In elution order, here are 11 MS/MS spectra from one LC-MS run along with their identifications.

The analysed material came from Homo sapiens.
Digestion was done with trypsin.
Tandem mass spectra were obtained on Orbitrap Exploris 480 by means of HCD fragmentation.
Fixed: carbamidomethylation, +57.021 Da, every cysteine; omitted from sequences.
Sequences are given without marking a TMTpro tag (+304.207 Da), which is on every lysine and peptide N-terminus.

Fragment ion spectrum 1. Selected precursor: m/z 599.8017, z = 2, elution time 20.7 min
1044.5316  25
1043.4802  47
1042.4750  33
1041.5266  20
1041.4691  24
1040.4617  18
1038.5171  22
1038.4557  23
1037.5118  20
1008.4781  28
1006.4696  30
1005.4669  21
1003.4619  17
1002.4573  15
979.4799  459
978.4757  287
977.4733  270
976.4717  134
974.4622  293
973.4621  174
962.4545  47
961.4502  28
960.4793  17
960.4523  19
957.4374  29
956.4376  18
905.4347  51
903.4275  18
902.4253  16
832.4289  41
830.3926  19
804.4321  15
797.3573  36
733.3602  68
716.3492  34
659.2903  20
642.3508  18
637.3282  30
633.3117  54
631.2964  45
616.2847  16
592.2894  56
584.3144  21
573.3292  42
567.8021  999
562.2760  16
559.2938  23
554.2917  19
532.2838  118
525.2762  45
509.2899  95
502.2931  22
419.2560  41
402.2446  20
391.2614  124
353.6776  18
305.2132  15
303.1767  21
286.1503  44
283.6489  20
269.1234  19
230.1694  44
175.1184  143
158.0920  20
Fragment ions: 175.1184 y1+ +R, 303.1767 y2+ +Q, 402.2446 y3+ +V, 562.2760 y4+ +C, 633.3117 y5+ +A, 419.2560 b1+ +N, 637.3282 b3+ +M[+15.9949]A, 797.3573 b4+ +C, 158.0920 y1-NH3+, 286.1503 y2-NH3+, 616.2847 y5-NH3+, 716.3492 y6-CH4SO+, 502.2931 b2-CH4SO+, 573.3292 b3-CH4SO+, 733.3602 b4-CH4SO+, 832.4289 b5-CH4SO+, 1006.4696 b6-H2O+, 391.2614 a1+, 567.8021 precursor-CH4SO++, 305.2132 tag ion
Shortlist:
1. NM[+15.9949]ACVQR | 0.90
Calculated mass: 1197.5919 Da
Intensity explained: 40%
Protein match: Transgelin-2 (TAGLN2, P37802)
Location: 121-127
Taxon: Homo sapiens
Stretches of unproven order: none

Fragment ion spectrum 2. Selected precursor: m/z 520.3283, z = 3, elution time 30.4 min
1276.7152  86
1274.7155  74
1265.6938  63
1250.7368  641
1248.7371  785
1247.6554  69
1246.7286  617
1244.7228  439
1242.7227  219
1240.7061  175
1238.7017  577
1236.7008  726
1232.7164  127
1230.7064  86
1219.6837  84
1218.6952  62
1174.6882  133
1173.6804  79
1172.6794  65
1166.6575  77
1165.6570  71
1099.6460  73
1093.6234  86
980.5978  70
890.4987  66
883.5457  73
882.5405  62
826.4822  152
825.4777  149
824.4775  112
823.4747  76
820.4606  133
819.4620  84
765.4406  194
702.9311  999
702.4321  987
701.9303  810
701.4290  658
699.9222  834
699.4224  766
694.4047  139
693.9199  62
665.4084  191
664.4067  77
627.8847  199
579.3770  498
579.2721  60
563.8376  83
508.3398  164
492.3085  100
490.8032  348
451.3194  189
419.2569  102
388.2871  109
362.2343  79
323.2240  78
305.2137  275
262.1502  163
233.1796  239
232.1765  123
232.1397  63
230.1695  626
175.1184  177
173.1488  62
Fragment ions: 451.3194 y1+ +K, 508.3398 y2+ +G, 579.3770 y3+ +A, 694.4047 y4+ +D, 232.1397 y4+++, 765.4406 y5+ +A, 362.2343 b1+ +G, 980.5978 b4+ +KAD, 490.8032 b4++, 305.2137 tag ion
Shortlist:
1. GKADAGK | 0.90
Calculated mass: 1557.9660 Da
Intensity explained: 13%
Stretches of unproven order: none

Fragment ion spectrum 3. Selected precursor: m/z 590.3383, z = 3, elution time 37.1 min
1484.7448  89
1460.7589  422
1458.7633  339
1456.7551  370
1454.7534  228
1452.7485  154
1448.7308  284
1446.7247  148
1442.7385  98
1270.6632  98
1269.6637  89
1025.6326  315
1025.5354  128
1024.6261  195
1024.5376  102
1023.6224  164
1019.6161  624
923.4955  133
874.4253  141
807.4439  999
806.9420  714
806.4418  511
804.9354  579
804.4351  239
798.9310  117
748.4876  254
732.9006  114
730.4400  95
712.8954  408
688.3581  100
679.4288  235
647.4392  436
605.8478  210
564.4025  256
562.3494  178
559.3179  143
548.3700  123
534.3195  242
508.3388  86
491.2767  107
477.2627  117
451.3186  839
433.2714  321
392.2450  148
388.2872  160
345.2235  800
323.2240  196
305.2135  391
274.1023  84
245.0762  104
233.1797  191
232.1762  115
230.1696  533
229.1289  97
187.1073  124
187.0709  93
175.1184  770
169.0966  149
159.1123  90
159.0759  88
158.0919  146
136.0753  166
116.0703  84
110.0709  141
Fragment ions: 175.1184 y1+ +R, 345.2235 y3+ +VA, 559.3179 y5+ +VD, 688.3581 y6+ +E, 874.4253 y8+ +GE, 392.2450 b1+ +S, 605.8478 b6++, 712.8954 b8++ +VD, 158.0919 y1-NH3+, 229.1289 y2-NH3+, 305.2135 tag ion
Shortlist:
1. SAKGEEVDVAR | 0.99
Calculated mass: 1767.9976 Da
Intensity explained: 21%
Protein match: N(G),N(G)-dimethylarginine dimethylaminohydrolase 1 (DDAH1, O94760)
Location: 32-42
Taxon: Homo sapiens
Stretches of unproven order: A2-K3, G4-E5, V7-D8, V9-A10

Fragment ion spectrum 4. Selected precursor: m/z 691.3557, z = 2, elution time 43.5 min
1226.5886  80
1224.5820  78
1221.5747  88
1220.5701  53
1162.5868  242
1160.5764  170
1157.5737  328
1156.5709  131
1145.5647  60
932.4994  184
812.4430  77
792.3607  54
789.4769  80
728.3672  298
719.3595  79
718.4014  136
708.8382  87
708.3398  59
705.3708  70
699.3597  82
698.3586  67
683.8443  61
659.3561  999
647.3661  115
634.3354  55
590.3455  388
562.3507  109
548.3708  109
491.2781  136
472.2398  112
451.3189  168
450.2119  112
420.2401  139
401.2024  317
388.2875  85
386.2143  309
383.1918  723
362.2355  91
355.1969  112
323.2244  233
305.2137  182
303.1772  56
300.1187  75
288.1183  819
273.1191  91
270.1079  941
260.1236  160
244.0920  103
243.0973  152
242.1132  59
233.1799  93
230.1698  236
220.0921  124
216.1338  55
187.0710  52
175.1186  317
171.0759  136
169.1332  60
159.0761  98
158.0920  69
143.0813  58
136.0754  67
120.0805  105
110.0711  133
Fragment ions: 175.1186 y1+ +R, 303.1772 y3+ +GA, 450.2119 y4+ +M[+15.9949], 792.3607 y8+, 362.2355 b1+ +G, 590.3455 b3+ +LD, 647.3661 b4+ +G, 718.4014 b5+ +A, 932.4994 b7+ +VD, 158.0920 y1-NH3+, 386.2143 y4-CH4SO+, 728.3672 y8-CH4SO+, 562.3507 a3+, 659.3561 precursor-CH4SO++, 305.2137 tag ion
Shortlist:
1. GLDGAVDM[+15.9949]GAR | 0.90
Calculated mass: 1380.6992 Da
Intensity explained: 31%
Protein match: Aldehyde dehydrogenase family 16 member A1 (ALDH16A1, Q8IZ83)
Location: 335-345
Taxon: Homo sapiens
Stretches of unproven order: L2-D3, V6-D7, G9-A10

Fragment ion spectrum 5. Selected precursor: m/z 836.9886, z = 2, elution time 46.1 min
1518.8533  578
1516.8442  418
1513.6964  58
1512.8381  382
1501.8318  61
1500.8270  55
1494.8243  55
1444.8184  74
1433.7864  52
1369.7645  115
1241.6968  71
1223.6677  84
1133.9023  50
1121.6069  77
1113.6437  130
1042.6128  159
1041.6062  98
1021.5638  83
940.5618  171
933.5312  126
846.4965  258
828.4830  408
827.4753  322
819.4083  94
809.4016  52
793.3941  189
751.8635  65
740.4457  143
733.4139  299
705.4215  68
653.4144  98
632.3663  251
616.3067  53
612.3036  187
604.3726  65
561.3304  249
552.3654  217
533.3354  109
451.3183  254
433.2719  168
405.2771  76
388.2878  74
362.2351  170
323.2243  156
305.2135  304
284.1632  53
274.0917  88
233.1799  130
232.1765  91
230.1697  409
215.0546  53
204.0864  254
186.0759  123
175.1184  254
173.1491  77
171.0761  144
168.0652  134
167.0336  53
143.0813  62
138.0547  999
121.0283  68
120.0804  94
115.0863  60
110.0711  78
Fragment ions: 451.3183 y1+ +K, 552.3654 y2+ +T, 653.4144 y3+ +T, 740.4457 y4+ +S, 827.4753 y5+ +S, 940.5618 y6+ +L, 1041.6062 y7+ +T, 362.2351 b1+ +G, 433.2719 b2+ +A, 561.3304 b3+ +Q, 632.3663 b4+ +A, 733.4139 b5+ +T, 846.4965 b6+ +L, 933.5312 b7+ +S, 1121.6069 b9+ +ST, 1223.6677 y9-NH3+, 405.2771 a2+, 533.3354 a3+, 604.3726 a4+, 705.4215 a5+, 305.2135 tag ion
Shortlist:
1. GAQATLSSTTK | 0.99
Calculated mass: 1671.9652 Da
Intensity explained: 35%
Protein match: Protein flightless-1 homolog (FLII, Q13045)
Location: 661-671
Taxon: Homo sapiens
Stretches of unproven order: none

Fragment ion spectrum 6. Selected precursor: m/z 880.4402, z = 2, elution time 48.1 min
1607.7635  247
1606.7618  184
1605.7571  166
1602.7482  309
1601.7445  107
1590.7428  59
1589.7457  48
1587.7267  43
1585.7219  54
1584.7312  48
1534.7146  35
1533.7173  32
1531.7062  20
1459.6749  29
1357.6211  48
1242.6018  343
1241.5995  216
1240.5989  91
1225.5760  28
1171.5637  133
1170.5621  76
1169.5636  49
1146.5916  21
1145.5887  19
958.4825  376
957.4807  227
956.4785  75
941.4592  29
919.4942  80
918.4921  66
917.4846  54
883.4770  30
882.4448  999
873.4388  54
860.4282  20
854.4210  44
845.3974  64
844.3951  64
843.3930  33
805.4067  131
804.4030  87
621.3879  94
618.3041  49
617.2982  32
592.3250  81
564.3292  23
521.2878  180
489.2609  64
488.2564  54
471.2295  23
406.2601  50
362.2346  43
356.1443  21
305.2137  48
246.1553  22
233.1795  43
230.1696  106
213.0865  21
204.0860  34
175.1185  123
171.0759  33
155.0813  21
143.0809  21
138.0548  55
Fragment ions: 175.1185 y1+ +R, 246.1553 y2+ +A, 488.2564 y4+ +NQ, 617.2982 y5+ +E, 843.3930 y7+ +PE, 956.4785 y8+ +L, 406.2601 b1+ +T, 521.2878 b2+ +D, 592.3250 b3+ +A, 804.4030 b5+ +PD, 917.4846 b6+ +L, 471.2295 y4-NH3+, 564.3292 a3+, 305.2137 tag ion
Shortlist:
1. TDAPDLPEENQAR | 0.90
Calculated mass: 1758.8709 Da
Intensity explained: 15%
Protein match: Complement C5 (C5, P01031)
Location: 437-449
Taxon: Homo sapiens
Stretches of unproven order: P4-D5, P7-E8, N10-Q11

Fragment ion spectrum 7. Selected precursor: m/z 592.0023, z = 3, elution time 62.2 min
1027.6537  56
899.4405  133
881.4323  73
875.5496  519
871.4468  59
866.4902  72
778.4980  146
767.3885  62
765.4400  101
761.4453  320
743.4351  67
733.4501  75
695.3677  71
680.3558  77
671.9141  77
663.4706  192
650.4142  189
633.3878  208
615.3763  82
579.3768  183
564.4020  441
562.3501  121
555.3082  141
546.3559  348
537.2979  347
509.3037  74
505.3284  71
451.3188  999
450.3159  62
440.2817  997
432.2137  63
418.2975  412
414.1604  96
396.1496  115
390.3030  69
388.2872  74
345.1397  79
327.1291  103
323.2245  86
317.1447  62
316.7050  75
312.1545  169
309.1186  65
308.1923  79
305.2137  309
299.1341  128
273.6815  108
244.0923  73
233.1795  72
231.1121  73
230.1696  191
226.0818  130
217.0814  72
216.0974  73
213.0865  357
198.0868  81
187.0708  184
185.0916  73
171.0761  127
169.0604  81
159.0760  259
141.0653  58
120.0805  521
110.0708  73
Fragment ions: 451.3188 y1+ +K, 579.3768 y2+ +Q, 650.4142 y3+ +A, 765.4400 y4+ +D, 866.4902 y5+ +T, 418.2975 b1+ +I, 546.3559 b2+ +Q, 633.3878 b3+ +S, 761.4453 b4+ +Q, 562.3501 y2-NH3+, 615.3763 b3-H2O+, 743.4351 b4-H2O+, 390.3030 a1+, 733.4501 a4+, 120.0805 imm(F), 305.2137 tag ion
Shortlist:
1. IQSQFTDAQK | 0.99
Calculated mass: 1772.9918 Da
Intensity explained: 37%
Protein match: Desmoplakin (DSP, P15924)
Location: 608-617
Taxon: Homo sapiens
Stretches of unproven order: none

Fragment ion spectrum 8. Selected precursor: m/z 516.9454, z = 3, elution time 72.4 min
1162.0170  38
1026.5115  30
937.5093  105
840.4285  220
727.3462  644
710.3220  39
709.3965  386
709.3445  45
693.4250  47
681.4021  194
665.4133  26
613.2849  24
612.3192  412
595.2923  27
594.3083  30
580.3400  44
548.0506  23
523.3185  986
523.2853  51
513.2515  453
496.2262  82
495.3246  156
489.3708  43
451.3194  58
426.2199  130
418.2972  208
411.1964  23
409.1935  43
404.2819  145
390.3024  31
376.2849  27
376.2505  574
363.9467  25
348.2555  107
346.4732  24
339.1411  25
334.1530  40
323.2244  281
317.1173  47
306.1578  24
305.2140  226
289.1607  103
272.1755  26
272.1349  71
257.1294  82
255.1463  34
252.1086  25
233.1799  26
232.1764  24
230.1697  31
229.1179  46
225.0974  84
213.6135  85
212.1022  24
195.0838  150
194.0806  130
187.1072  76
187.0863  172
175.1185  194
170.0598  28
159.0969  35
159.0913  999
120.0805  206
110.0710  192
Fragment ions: 175.1185 y1+ +R, 289.1607 y2+ +N, 426.2199 y3+ +H, 213.6135 y3++, 513.2515 y4+ +S, 257.1294 y4++, 612.3192 y5+ +V, 727.3462 y6+ +D, 840.4285 y7+ +L, 1026.5115 y8+ +W, 376.2505 b1+ +A, 523.3185 b2+ +F, 709.3965 b3+ +W, 937.5093 b5+ +LD, 272.1349 y2-NH3+, 409.1935 y3-NH3+, 496.2262 y4-NH3+, 594.3083 y5-H2O+, 595.2923 y5-NH3+, 710.3220 y6-NH3+, 348.2555 a1+, 495.3246 a2+, 681.4021 a3+, 187.1072 internal VS, 225.0974 internal SH, 229.1179 internal LD, 252.1086 internal HN, 306.1578 internal FW-CO, 334.1530 internal FW, 339.1411 internal SHN, 110.0710 imm(H), 120.0805 imm(F), 159.0913 imm(W), 305.2140 tag ion
Shortlist:
1. AFWLDVSHNR | 0.99
Calculated mass: 1547.8170 Da
Intensity explained: 79%
Protein match: Insulin-like growth factor-binding protein complex acid labile subunit (IGFALS, P35858)
Location: 484-493
Taxon: Homo sapiens
Stretches of unproven order: none

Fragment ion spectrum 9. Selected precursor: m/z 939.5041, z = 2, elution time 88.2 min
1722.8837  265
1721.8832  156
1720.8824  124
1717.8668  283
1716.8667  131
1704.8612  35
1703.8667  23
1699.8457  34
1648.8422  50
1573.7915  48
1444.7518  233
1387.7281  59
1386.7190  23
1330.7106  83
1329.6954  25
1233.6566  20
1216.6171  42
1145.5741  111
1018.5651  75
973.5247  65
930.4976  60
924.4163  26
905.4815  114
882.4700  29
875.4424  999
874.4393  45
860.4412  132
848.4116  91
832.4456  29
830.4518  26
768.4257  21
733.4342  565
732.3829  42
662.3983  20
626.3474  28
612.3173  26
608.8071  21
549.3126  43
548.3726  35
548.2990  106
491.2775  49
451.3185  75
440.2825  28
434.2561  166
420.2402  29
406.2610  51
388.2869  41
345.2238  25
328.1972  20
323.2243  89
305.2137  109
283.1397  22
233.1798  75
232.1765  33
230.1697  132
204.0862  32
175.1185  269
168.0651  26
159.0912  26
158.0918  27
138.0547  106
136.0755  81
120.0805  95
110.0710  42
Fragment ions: 175.1185 y1+ +R, 345.2238 y3+ +AV, 549.3126 y5+ +GF, 662.3983 y6+ +L, 733.4342 y7+ +A, 905.4815 y9+ +GD, 1018.5651 y10+ +I, 1233.6566 y12+ +SQ, 1330.7106 y13+ +P, 1387.7281 y14+ +G, 1444.7518 y15+ +G, 434.2561 b1+ +E, 491.2775 b2+ +G, 548.2990 b3+ +G, 732.3829 b5+ +PS, 860.4412 b6+ +Q, 973.5247 b7+ +I, 1145.5741 b9+ +GD, 1216.6171 b10+ +A, 1329.6954 b11+ +L, 1386.7190 b12+ +G, 158.0918 y1-NH3+, 328.1972 y3-NH3+, 830.4518 y8-H2O+, 406.2610 a1+, 832.4456 a6+, 930.4976 precursor-H2O++, 120.0805 imm(F), 305.2137 tag ion
Shortlist:
1. EGGPSQIGDALGFAVR | 0.99
Calculated mass: 1876.9968 Da
Intensity explained: 45%
Protein match: von Willebrand factor (VWF, P04275)
Location: 1764-1779
Taxon: Homo sapiens
Stretches of unproven order: G8-D9, A14-V15

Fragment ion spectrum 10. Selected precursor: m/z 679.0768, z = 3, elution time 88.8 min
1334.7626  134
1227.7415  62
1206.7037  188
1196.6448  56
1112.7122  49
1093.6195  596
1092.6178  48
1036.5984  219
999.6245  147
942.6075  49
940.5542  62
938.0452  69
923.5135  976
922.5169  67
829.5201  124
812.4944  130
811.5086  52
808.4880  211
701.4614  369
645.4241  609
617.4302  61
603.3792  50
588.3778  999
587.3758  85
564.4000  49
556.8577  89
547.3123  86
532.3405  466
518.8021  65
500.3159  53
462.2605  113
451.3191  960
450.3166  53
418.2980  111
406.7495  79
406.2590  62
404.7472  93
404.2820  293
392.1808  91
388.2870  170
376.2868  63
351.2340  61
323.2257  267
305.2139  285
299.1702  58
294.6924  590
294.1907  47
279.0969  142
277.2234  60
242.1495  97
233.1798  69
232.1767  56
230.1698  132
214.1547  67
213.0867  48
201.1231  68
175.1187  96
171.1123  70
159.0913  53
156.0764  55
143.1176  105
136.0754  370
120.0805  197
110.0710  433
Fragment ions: 451.3191 y1+ +K, 588.3778 y2+ +H, 294.6924 y2++, 701.4614 y3+ +I, 351.2340 y3++, 829.5201 y4+ +Q, 942.6075 y5+ +L, 999.6245 y6+ +G, 500.3159 y6++, 1112.7122 y7+ +L, 556.8577 y7++, 1227.7415 y8+ +D, 404.2820 b1+ +V, 532.3405 b2+ +Q, 645.4241 b3+ +L, 808.4880 b4+ +Y, 923.5135 b5+ +D, 1036.5984 b6+ +L, 1093.6195 b7+ +G, 1206.7037 b8+ +L, 1334.7626 b9+ +Q, 811.5086 y4-H2O+, 812.4944 y4-NH3+, 406.7495 y4-NH3++, 376.2868 a1+, 617.4302 a3+, 143.1176 internal LG-CO, 171.1123 internal LG, 214.1547 internal QL-CO, 242.1495 internal QL, 279.0969 internal YD, 299.1702 internal GLQ, 392.1808 internal LYD, 110.0710 imm(H), 136.0754 imm(Y), 305.2139 tag ion
Shortlist:
1. VQLYDLGLQIHK | 0.99
Calculated mass: 2034.2123 Da
Intensity explained: 80%
Protein match: Lipopolysaccharide-binding protein (LBP, P18428)
Location: 456-467
Taxon: Homo sapiens
Stretches of unproven order: none

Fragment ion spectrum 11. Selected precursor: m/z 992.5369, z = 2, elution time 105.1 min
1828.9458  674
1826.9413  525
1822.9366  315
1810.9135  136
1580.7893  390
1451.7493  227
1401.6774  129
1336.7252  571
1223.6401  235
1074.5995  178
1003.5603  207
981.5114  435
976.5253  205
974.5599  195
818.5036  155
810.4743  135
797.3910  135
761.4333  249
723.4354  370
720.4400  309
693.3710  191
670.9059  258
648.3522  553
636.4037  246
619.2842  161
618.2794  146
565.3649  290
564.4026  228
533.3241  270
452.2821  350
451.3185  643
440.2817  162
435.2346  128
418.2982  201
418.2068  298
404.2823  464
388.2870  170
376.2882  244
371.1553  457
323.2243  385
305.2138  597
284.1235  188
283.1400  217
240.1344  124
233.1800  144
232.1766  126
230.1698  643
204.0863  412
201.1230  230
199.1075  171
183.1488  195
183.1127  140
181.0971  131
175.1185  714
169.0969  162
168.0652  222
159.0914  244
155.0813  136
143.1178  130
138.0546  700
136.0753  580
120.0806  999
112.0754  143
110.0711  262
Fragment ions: 175.1185 y1+ +R, 435.2346 y3+ +PY, 797.3910 y6+ +NTF, 981.5114 y8+ +AI, 1223.6401 y10+ +IE, 1336.7252 y11+ +I, 1451.7493 y12+ +D, 1580.7893 y13+ +E, 404.2823 b1+ +V, 533.3241 b2+ +E, 648.3522 b3+ +D, 761.4333 b4+ +I, 1003.5603 b6+ +IE, 1074.5995 b7+ +A, 418.2068 y3-NH3+, 376.2882 a1+, 120.0806 imm(F), 136.0753 imm(Y), 305.2138 tag ion
Shortlist:
1. VEDIIEAINTFPYR | 0.99
Calculated mass: 1983.0638 Da
Intensity explained: 39%
Protein match: Collagen alpha-1(XII) chain (COL12A1, Q99715)
Location: 500-513
Taxon: Homo sapiens
Stretches of unproven order: I5-E6, N9-F11, P12-Y13